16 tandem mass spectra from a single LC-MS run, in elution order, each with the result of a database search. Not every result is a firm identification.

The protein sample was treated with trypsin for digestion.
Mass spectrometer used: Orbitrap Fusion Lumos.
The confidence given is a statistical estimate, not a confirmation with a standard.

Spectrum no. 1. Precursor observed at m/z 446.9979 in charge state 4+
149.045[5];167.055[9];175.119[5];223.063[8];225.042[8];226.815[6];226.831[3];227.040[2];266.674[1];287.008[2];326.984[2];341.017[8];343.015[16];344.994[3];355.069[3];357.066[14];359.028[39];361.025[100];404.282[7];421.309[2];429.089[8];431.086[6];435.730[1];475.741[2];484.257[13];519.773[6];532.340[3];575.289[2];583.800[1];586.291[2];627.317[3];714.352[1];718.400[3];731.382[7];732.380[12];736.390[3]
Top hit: [+304.2071]-VQSQAPQRPQGER
Chance of being right: 0.90
Peaks accounted for:
y1 175.119
y5 586.291
y7++ 435.730
y8++ 484.257
y9++ 519.773
y10++ 583.800
y11++ 627.317
b1 404.282
b2 532.340
y8-NH3++ 475.741
y10-NH3++ 575.289

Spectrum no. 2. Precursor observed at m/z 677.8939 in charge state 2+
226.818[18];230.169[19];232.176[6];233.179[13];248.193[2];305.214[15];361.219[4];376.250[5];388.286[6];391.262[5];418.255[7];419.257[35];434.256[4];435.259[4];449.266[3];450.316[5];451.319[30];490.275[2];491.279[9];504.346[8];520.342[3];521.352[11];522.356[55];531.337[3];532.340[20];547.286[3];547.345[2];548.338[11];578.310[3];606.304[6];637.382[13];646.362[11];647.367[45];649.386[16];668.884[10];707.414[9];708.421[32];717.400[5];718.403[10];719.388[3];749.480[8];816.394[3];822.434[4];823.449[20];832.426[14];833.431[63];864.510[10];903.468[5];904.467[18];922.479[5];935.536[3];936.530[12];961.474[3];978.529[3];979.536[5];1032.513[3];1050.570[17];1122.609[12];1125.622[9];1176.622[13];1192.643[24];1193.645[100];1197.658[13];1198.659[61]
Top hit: [+304.2071]-NIN[+0.9840]ADAK[+304.2071]
Chance of being right: 0.99
Peaks accounted for:
y1 451.319
y2 522.356
y3 637.382
y4 708.421
y5 823.449
y6 936.530
b1 419.257
b2 532.340
b3 647.367
b4 718.403
b5 833.431
b6 904.467
a1 391.262
a2 504.346
precursor-H2O++ 668.884
intact tag 305.214

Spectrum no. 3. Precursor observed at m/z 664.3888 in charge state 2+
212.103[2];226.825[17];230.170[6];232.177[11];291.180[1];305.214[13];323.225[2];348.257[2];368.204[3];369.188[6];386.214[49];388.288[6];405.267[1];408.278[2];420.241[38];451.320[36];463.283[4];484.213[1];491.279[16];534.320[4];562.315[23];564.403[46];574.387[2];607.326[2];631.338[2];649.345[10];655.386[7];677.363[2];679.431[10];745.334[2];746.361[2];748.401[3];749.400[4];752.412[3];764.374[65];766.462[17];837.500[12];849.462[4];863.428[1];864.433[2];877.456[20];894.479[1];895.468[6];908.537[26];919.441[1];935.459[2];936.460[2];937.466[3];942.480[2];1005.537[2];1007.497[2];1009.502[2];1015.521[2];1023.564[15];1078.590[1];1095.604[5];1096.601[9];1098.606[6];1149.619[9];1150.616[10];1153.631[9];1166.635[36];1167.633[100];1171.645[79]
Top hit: [+304.2071]-DAASDLK[+304.2071]
Chance of being right: 0.99
Peaks accounted for:
y1 451.320
y2 564.403
y3 679.431
y4 766.462
y5 837.500
y6 908.537
b1 420.241
b2 491.279
b3 562.315
b4 649.345
b5 764.374
b6 877.456
b4-H2O 631.338
b5-H2O 746.361
a2 463.283
a3 534.320
a6 849.462
precursor-H2O++ 655.386
intact tag 305.214

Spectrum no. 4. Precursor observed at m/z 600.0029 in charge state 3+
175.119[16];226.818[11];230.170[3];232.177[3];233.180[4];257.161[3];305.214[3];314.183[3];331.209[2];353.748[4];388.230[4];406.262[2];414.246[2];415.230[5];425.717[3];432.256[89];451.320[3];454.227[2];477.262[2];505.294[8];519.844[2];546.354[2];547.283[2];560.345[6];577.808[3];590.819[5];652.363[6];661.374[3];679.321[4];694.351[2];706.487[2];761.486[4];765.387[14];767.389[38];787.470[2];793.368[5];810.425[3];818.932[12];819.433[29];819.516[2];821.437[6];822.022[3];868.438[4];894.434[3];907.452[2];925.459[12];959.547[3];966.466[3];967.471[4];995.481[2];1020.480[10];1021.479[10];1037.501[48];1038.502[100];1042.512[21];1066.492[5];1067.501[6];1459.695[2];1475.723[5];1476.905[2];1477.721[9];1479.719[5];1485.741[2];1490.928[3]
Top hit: [+304.2071]-GDSN[+0.9840]NLADK[+304.2071]VR
Chance of being right: 0.40
Peaks accounted for:
y1 175.119
y3 706.487
y3++ 353.748
y7++ 560.345
y9++ 661.374
b2 477.262
b4 679.321
b5 793.368
y2-NH3 257.161
y9-H2O++ 652.363
intact tag 305.214

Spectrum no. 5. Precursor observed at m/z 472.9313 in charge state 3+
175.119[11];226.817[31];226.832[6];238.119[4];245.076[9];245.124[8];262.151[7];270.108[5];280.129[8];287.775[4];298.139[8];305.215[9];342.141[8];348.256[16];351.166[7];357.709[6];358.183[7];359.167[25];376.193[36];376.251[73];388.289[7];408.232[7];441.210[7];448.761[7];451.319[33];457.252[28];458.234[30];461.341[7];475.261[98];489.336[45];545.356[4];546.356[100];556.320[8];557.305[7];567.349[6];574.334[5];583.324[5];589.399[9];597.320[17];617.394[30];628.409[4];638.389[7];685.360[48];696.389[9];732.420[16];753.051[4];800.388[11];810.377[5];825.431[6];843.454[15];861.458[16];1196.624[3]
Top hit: [+304.2071]-ALGADE[-18.0106]VVNSR
Chance of being right: 0.90
Peaks accounted for:
y1 175.119
y2 262.151
y3 376.193
y4 475.261
y5 574.334
y6 685.360
y7 800.388
b1 376.251
b2 489.336
b3 546.356
b4 617.394
b5 732.420
b6 843.454
y2-NH3 245.124
y3-H2O 358.183
y3-NH3 359.167
y4-H2O 457.252
y4-NH3 458.234
y5-H2O 556.320
y5-NH3 557.305
a1 348.256
a2 461.341
a4 589.399
intact tag 305.215

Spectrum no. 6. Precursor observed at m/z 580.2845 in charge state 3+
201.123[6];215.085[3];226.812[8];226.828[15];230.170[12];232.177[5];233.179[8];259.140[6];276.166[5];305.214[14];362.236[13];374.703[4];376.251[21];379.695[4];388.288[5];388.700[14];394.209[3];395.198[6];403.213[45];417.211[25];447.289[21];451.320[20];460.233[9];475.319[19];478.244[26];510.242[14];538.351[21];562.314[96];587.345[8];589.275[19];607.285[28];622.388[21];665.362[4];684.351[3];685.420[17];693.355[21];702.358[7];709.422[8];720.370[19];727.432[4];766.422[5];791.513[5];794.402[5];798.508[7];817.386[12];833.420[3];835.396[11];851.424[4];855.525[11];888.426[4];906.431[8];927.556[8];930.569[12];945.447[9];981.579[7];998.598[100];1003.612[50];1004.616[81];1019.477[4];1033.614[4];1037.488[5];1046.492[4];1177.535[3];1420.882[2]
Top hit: [+304.2071]-AADMT[-18.0106]GADIEAMTR
Chance of being right: 0.35
Other possibilities: [+304.2071]-AADMTGAD[-18.0106]IEAMTR (0.35)
Peaks accounted for, taking the likeliest candidate:
y2 276.166
y4 478.244
y5 607.285
y6 720.370
y7 835.396
y8 906.431
y10 1046.492
y11 1177.535
y11++ 589.275
b1 376.251
b2 447.289
b3 562.314
b4 693.355
b6 833.420
b8 1019.477
y2-NH3 259.140
y4-H2O 460.233
y6-H2O 702.358
y7-H2O 817.386
y8-H2O 888.426
y9-H2O 945.447
a4 665.362
intact tag 305.214

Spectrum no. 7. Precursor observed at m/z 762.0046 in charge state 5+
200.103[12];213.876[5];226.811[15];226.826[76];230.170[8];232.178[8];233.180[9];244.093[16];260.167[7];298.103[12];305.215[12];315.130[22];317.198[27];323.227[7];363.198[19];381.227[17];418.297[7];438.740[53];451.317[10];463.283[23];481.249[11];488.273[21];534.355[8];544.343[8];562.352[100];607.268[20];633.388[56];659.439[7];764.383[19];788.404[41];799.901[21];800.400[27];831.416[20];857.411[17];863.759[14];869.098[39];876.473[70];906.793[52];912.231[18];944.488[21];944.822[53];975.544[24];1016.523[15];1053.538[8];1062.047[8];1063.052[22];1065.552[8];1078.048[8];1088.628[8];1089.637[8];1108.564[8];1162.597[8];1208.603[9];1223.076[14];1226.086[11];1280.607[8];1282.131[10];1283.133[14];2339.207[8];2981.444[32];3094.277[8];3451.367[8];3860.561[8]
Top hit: [+304.2071]-ASVAQN[+0.9840]VILNETK[+304.2071]DDATGNK[+304.2071]TDEDSTR
Chance of being right: 0.90
Peaks accounted for:
y3 363.198
y5 607.268
y11++ 764.383
y12++ 799.901
y13++ 857.411
y18+++ 869.098
y19+++ 906.793
y20+++ 944.488
b2 463.283
b3 562.352
b4 633.388
b6 876.473
b7 975.544
b8 1088.628
b3-H2O 544.343
a3 534.355
int. AQ 200.103
int. QN[+0.9840] 244.093
int. AQN[+0.9840] 315.130
intact tag 305.215
y12++ isotope 800.400
y20+++ isotope 944.822
b8 isotope 1089.637

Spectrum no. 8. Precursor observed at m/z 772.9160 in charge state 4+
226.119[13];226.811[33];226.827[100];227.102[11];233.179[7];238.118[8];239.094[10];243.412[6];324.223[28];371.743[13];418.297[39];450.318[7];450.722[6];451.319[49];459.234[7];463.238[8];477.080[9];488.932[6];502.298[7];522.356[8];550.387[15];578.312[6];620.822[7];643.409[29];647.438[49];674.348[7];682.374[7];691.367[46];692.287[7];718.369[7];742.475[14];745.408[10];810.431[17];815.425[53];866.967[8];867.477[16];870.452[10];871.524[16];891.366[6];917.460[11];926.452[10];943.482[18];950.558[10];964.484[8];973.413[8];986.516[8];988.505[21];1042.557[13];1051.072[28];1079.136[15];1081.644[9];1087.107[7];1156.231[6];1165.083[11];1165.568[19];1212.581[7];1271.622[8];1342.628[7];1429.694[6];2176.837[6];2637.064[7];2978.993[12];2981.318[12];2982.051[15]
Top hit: [+304.2071]-NTGNPQ[+0.9840]APGTLIGASRDEDELPVK[+304.2071]
Chance of being right: 0.85
Peaks accounted for:
y1 451.319
y2 550.387
y3 647.438
y3++ 324.223
y12++ 810.431
y13++ 866.967
y13+++ 578.312
y17++ 1051.072
b4 691.367
b6 917.460
b7 988.505
y17-NH3++ 1042.557
b2-H2O 502.298
b4-NH3 674.348
int. APG 226.119
y13++ isotope 867.477

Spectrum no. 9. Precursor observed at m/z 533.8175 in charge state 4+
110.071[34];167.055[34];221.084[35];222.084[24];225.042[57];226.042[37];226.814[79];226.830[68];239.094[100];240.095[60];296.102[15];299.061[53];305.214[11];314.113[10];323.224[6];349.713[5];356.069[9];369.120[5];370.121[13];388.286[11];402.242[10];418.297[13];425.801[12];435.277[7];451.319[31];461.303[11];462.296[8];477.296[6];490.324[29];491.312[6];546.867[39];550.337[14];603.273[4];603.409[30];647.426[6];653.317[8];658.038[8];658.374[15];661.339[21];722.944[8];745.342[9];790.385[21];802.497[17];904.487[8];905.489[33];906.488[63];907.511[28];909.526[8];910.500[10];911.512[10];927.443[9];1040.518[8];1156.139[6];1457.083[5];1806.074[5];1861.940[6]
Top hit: [+304.2071]-LK[+304.2071]EIIHQ[+0.9840]QMGGLR
Chance of being right: 0.98
Peaks accounted for:
y4 402.242
y6 661.339
y7 790.385
y8 927.443
y9 1040.518
b1 418.297
b2++ 425.801
b3++ 490.324
b4++ 546.867
b5++ 603.409
b7+++ 491.312
H immonium 110.071
intact tag 305.214

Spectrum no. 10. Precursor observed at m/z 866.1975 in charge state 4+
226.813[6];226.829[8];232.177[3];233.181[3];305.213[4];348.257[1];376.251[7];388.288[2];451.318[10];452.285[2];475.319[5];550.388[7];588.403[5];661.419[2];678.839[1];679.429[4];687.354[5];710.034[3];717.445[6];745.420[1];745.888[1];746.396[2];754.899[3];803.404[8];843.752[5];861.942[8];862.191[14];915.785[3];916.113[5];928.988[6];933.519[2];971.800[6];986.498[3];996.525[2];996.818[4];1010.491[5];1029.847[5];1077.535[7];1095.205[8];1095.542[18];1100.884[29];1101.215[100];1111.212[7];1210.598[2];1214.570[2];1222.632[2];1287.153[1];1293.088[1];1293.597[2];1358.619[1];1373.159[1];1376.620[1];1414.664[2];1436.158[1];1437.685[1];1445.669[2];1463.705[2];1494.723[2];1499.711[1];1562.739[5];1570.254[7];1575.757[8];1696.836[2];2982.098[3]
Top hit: [+304.2071]-AVIESENSAERDQLLENLQEGMEVK[+304.2071] + a sodium ion in place of a proton (+21.982 Da) (site open)
Chance of being right: 0.90
Peaks accounted for:
y1 451.318
y2 550.388
y9++ 687.354
y13++ 928.988
y14++ 986.498
y15+++ 710.034
y19+++ 843.752
y21++ 1373.159
y21+++ 915.785
y22++ 1437.685
b1 376.251
b2 475.319
b3 588.403
b4 717.445
b6 933.519
b11++ 745.888
b12++ 803.404
b19++ 1222.632
b20++ 1287.153
y9-NH3++ 678.839
a1 348.257
precursor-NH3++++ 861.942
intact tag 305.213
b11++ isotope 746.396
precursor-NH3++++ isotope 862.191
y21+++ isotope 916.113

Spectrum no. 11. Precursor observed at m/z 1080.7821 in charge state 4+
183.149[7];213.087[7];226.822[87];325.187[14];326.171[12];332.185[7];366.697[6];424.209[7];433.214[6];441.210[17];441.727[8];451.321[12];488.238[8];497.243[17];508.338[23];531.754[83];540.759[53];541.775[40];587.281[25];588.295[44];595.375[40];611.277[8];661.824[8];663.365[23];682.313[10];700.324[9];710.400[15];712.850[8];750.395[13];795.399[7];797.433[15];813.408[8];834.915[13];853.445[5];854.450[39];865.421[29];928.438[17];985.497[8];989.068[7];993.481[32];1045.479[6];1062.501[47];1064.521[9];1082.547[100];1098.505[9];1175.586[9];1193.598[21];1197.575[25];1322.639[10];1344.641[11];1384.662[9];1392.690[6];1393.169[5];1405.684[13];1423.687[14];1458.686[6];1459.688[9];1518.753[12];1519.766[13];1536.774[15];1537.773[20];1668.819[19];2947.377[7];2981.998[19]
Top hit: [+304.2071]-Q[+0.9840]TQSDQSIETLPTGGQSTAIDSTPLNFDPMGSDSGK[+304.2071]
Chance of being right: 0.80
Other possibilities: [+304.2071]-QTQ[+0.9840]SDQSIETLPTGGQSTAIDSTPLNFDPMGSDSGK[+304.2071] (0.20)
Peaks accounted for, taking the likeliest candidate:
y1 451.321
y2 508.338
y3 595.375
y4 710.400
y5 797.433
y6 854.450
y7 985.497
y8 1082.547
y8++ 541.775
y9 1197.575
y10 1344.641
y11 1458.686
y13 1668.819
y13++ 834.915
b3 663.365
b4 750.395
b5 865.421
b6 993.481
b8 1193.598
b9 1322.639
b10 1423.687
b11 1536.774
b7-H2O 1062.501
b8-H2O 1175.586
b10-H2O 1405.684
b11-H2O 1518.753
int. DP 213.087
int. PLN 325.187
int. PTGGQ 441.210
int. PLNFD 587.281
y11 isotope 1459.688
b11-H2O isotope 1519.766
b11 isotope 1537.773

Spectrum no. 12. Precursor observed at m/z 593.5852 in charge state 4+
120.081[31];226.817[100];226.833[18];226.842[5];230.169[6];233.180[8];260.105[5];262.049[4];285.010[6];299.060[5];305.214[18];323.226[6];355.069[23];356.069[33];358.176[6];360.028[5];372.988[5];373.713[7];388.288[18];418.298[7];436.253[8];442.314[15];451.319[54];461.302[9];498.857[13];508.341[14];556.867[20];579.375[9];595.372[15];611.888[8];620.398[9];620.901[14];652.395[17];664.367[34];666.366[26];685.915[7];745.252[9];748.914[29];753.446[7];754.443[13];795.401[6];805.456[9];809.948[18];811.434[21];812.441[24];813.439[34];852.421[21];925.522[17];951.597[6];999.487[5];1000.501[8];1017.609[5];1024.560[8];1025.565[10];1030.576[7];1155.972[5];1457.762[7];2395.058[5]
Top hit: [+304.2071]-MLDMGFMQDIK[+304.2071]K[+304.2071] selected as M+2
Chance of being right: 0.99
Peaks accounted for:
y1 451.319
y2++ 442.314
y3++ 498.857
y5++ 620.398
y6++ 685.915
b1 436.253
b3 664.367
b4 795.401
b5 852.421
b6 999.487
y5-NH3++ 611.888
F immonium 120.081
intact tag 305.214
y5++ isotope 620.901

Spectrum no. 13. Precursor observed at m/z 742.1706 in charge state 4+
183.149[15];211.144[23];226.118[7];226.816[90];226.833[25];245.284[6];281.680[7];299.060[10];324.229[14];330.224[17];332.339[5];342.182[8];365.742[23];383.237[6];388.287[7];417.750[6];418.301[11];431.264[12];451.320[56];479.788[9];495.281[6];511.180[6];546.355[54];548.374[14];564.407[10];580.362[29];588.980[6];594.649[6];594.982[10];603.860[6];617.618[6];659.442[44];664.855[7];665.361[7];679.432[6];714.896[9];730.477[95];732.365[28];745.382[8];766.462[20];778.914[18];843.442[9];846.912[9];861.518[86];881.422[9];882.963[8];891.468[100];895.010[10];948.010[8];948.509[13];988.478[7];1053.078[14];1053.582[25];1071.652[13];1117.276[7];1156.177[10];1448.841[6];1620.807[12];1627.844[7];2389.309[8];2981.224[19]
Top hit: [+304.2071]-LQLAMPLLPQEVQQQGVSVEK[+304.2071] with a sodium ion in place of a proton (+21.982 Da) (unlocalised)
Chance of being right: 0.90
Peaks accounted for:
y1 451.320
y2 580.362
y3 679.432
y4 766.462
y11++ 778.914
y13++ 891.468
y14++ 948.010
y16++ 1053.078
b1 418.301
b2 546.355
b3 659.442
b4 730.477
b5 861.518
b7 1071.652
y2-H2O++ 281.680
y13-NH3++ 882.963
int. PL-CO 183.149
int. PL 211.144
int. PQ 226.118
int. PLL 324.229
int. MPL 342.182
y14++ isotope 948.509
y16++ isotope 1053.582

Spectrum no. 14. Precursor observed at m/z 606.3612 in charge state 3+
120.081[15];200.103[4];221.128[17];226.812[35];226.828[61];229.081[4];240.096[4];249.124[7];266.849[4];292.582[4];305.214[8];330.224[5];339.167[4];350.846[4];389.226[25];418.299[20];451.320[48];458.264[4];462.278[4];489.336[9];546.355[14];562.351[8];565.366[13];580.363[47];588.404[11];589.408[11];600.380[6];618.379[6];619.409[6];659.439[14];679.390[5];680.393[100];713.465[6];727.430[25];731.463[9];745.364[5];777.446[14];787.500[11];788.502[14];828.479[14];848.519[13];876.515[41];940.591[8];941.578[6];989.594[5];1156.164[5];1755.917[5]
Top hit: [+304.2071]-LFDPVLTFEK[+304.2071]
Chance of being right: 0.99
Peaks accounted for:
y1 451.320
y2 580.363
y3 727.430
y4 828.479
b1 418.299
b2 565.366
b3 680.393
b4 777.446
b5 876.515
b6 989.594
y2-H2O 562.351
y5-H2O++ 462.278
a5 848.519
int. TF-CO 221.128
int. TF 249.124
F immonium 120.081
intact tag 305.214

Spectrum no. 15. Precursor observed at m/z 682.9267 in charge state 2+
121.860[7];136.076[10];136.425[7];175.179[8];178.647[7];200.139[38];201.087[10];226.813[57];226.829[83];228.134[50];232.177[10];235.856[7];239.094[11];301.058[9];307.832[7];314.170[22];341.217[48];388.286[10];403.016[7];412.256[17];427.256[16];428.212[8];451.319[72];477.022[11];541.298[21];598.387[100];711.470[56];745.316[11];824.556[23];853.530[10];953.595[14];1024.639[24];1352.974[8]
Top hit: NLIAELLFK[+304.2071]
Chance of being right: 0.99
Peaks accounted for:
y1 451.319
y2 598.387
y3 711.470
y4 824.556
y5 953.595
y6 1024.639
b2 228.134
b3 341.217
b4 412.256
b5 541.298
a2 200.139
int. AE 201.087
int. IAE 314.170
int. LIAE 427.256

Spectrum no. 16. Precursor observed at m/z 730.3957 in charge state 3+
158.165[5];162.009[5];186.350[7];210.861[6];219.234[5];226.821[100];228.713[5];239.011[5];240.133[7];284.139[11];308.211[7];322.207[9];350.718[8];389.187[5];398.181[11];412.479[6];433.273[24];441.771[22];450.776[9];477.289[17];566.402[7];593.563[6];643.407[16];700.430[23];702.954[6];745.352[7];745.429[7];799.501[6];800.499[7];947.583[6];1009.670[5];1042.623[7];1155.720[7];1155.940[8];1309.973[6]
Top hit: [+304.2071]-QPIGVTAAITPWNFPAAM
Chance of being right: 0.90
Peaks accounted for:
y4 389.187
b1 433.273
b3 643.407
b4 700.430
b5 799.501
b8 1042.623
b9 1155.720
int. PAA 240.133
int. PWN 398.181